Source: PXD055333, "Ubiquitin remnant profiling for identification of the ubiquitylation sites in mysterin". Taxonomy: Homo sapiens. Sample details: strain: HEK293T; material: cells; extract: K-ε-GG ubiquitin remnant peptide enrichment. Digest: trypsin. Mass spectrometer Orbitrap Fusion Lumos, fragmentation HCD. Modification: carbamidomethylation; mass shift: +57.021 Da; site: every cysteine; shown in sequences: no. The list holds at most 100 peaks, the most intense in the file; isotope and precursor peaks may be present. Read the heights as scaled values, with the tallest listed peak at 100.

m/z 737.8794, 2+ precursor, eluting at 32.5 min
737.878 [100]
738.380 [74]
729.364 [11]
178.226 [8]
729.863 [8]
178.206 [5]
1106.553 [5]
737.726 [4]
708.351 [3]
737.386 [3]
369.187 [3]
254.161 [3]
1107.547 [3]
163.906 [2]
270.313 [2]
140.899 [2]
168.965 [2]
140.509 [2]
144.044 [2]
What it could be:
* RPDNTAFK[GG]QQR (confidence 60%)
* something unlisted (confidence 40%)
Observed mass: 1473.744 Da
Peak assignments: [(254.161, "b(2)"), (369.187, "b(3)"), (729.364, "precursor-NH3²⁺"), (729.863, "precursor-NH3²⁺ isotope"), (737.878, "precursor²⁺"), (738.380, "precursor²⁺ isotope"), (1106.553, "y(8)"), (1107.547, "y(8) isotope")]